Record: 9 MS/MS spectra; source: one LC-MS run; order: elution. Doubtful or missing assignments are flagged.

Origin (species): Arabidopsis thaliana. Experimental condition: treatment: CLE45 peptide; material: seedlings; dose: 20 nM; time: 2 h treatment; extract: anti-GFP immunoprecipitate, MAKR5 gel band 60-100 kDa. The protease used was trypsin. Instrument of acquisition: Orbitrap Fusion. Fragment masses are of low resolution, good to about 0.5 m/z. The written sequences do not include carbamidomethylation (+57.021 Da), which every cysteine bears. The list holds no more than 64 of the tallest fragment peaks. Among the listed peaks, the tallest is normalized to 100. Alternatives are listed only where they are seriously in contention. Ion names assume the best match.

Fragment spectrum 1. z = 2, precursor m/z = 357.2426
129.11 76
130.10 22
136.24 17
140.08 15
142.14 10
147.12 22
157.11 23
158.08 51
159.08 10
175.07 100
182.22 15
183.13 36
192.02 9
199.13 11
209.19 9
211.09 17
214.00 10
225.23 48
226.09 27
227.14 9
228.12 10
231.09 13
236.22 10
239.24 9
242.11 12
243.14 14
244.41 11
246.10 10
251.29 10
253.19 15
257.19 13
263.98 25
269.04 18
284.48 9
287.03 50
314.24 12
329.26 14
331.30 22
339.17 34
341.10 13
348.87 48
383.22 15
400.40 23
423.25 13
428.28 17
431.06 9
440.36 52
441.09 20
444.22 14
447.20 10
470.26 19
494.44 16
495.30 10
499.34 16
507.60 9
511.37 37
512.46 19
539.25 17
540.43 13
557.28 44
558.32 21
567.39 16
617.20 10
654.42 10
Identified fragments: no ion series assigned
Proposed sequence: not identified
Observed mass: 712.471 Da

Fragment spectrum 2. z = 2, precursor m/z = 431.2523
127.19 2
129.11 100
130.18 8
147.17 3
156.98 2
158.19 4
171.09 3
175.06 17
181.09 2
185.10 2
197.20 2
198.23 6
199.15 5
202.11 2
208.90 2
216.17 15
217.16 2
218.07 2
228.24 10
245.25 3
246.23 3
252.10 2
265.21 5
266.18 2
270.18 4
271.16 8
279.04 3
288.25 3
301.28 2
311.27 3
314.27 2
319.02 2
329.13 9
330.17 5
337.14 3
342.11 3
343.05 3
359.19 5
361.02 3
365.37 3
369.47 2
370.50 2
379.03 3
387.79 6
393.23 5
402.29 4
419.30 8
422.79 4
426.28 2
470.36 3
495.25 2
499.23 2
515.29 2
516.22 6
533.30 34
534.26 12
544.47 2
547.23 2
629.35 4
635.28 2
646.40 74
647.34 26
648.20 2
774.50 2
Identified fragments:
- y1-NH3, 158.19
- y1, 175.06
- b2-H2O, 198.23
- b2, 216.17
- y2-H2O, 270.18
- y2-NH3, 271.16
- y2, 288.25
- a3, 301.28
- b3-H2O, 311.27
- b3, 329.13
- y3-NH3, 402.29
- y3, 419.30
- b4-NH3, 426.28
- y4, 533.30
- y4 13C, 534.26
- y5-NH3, 629.35
- y5, 646.40
- y5 13C, 647.34
- y6, 774.50
Proposed sequence: SKLNMLR
Probability correct: 98%
Precursor mass error: -0.2 ppm; Explained intensity: 50%; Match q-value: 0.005; Observed mass: 860.490 Da

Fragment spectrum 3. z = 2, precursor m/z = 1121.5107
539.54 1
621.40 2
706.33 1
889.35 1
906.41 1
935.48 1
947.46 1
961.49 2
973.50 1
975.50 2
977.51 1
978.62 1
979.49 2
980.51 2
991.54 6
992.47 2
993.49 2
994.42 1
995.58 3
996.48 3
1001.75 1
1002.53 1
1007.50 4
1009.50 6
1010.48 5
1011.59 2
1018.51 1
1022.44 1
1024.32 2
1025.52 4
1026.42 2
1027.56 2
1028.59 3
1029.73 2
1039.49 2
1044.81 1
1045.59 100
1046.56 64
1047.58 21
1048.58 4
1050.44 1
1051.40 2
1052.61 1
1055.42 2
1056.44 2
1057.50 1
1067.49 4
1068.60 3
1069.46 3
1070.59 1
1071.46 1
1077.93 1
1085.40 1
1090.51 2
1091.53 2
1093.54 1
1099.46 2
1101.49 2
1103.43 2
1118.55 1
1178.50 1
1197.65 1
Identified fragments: no ion series assigned
Proposed sequence: no peptide assigned
Observed mass: 2241.007 Da

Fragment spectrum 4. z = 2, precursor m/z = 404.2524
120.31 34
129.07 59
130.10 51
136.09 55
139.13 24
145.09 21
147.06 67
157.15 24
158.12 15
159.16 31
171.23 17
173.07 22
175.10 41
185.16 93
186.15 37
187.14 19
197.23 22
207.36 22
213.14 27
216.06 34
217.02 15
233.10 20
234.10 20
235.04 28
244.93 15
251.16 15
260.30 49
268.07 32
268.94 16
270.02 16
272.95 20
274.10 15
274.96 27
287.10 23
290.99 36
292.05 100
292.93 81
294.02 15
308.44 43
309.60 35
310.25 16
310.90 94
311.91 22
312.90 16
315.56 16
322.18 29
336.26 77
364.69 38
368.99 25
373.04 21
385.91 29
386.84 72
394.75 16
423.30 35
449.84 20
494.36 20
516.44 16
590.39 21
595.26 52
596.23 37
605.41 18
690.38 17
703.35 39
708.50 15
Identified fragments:
- y1-H2O, 129.07
- immonium Y, 136.09
- y1, 147.06
- a2, 185.16
- b2, 213.14
- y2-H2O, 292.05
- y2, 310.25
- y3, 423.30
- y5, 595.26
- y6-H2O, 690.38
- y6, 708.50
Proposed sequence: VLATLYK
Probability correct: 70%
Alternatives: VLTAYLK (confidence 5%)
More than one peptide fits the precursor and some of the fragments.
Observed mass: 806.490 Da

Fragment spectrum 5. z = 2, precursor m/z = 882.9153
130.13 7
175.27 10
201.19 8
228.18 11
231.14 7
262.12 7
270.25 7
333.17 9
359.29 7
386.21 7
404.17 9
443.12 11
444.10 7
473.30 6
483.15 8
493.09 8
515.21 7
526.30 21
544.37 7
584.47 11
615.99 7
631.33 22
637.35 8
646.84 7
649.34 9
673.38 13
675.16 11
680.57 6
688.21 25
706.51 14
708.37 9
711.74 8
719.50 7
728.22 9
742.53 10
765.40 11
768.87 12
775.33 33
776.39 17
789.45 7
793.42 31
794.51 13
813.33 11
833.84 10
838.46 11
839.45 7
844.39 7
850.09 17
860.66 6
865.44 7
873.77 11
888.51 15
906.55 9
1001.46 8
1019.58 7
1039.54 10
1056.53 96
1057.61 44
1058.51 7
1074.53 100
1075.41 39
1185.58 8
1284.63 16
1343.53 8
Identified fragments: no ion series assigned
Proposed sequence: no peptide assigned
Observed mass: 1763.816 Da

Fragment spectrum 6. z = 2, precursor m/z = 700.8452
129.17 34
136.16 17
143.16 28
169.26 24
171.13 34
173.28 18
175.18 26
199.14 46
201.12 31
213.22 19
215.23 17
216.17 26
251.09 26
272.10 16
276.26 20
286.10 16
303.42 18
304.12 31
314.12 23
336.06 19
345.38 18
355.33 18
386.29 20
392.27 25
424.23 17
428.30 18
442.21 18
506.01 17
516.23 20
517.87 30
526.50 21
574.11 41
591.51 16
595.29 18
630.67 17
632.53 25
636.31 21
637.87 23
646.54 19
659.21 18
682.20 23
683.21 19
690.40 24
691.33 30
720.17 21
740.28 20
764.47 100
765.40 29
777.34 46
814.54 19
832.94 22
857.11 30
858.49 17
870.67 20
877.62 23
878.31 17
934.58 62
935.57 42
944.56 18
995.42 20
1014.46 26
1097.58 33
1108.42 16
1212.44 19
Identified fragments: no ion series assigned
Proposed sequence: none found
Observed mass: 1399.676 Da

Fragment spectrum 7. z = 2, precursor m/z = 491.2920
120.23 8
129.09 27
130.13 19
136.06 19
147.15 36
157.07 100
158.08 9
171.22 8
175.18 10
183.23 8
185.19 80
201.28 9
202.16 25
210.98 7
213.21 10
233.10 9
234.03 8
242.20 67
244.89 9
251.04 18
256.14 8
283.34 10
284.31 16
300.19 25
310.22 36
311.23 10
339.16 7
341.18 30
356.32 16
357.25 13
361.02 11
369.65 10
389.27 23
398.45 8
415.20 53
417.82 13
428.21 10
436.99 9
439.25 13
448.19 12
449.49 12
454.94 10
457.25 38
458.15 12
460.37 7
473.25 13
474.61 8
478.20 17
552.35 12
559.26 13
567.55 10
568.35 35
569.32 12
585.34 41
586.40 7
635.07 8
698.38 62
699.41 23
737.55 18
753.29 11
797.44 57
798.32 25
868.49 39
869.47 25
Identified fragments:
- immonium F, 120.23
- y1-H2O, 129.09
- immonium Y, 136.06
- y1, 147.15
- a2, 157.07
- b2, 185.19
- a3, 256.14
- b3, 284.31
- y2, 310.22
- y3-H2O, 439.25
- y3, 457.25
- y3 13C, 458.15
- y4, 585.34
- y4 13C, 586.40
- y5, 698.38
- y5 13C, 699.41
- y6, 797.44
- y6 13C, 798.32
- y7, 868.49
- y7 13C, 869.47
Proposed sequence: LAVLQFYK
Probability correct: 99%
Precursor mass error: -0.1 ppm; Explained intensity: 50%; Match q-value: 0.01; Observed mass: 980.569 Da

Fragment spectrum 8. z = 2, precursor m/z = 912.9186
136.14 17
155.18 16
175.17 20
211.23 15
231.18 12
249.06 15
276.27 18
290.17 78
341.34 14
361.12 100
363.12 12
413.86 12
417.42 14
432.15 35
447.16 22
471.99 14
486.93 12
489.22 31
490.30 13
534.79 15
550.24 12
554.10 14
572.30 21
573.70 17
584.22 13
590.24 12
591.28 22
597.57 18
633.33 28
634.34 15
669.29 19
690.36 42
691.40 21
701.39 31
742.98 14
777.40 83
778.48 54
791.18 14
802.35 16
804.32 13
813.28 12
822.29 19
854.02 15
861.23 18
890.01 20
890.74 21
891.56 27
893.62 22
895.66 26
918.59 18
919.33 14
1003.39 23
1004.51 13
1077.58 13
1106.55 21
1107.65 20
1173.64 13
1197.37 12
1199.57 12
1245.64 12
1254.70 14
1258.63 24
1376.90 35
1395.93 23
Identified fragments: no ion series assigned
Proposed sequence: unidentified
Observed mass: 1823.823 Da

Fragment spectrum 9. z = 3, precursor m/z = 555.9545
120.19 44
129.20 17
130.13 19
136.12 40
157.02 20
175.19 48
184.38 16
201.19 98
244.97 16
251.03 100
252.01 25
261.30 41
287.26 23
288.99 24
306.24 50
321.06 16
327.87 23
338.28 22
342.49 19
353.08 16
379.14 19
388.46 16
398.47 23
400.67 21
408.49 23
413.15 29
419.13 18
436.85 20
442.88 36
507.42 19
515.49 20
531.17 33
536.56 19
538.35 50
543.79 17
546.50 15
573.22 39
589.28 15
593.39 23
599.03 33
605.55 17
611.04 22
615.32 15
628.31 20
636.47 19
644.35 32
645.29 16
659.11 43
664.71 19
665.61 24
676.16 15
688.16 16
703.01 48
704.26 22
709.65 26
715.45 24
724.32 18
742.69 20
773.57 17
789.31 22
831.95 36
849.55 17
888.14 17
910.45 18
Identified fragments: no ion series assigned
Proposed sequence: not identified
Observed mass: 1664.842 Da